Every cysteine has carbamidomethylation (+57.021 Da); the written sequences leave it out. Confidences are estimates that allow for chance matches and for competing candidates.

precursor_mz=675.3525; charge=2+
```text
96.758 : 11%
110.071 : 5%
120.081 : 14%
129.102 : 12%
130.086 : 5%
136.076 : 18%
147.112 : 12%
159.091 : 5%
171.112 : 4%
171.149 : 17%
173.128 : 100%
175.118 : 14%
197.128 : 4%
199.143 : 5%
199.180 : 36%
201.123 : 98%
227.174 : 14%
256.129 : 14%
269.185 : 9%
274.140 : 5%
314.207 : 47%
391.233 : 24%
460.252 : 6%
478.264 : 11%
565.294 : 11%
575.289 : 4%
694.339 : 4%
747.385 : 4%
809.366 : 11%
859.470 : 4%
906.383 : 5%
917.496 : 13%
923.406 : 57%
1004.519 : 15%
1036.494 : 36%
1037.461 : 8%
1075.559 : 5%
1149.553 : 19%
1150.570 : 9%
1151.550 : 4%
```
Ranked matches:
1) SLLINDESSPFK (0.99)
Theoretical neutral mass: 1348.6874 Da | Precursor error: +2.2 ppm | Explained intensity: 73% | Backbone bonds with an ion: 9 of 11 | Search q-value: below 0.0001 | Neutral mass: 1348.690 Da
Fragment matches:
a2: 173.128
b2: 201.123
y8: 923.406
b3: 314.207
internal-LL-CO: 199.180
y9: 1036.494
y3: 391.233
internal-LL: 227.174
imm F: 120.081
y1: 147.112
y1-H2O: 129.102
y5: 565.294
y4: 478.264
y7: 809.366
y4-H2O: 460.252
y8-NH3: 906.383
y1-NH3: 130.086
y10²⁺: 575.289
y6: 694.339

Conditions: The sample comes from Trichoplax sp. H2. Sample details: material: whole animals. Protein cleavage by trypsin. The spectra come from Q Exactive, and fragmentation was by HCD.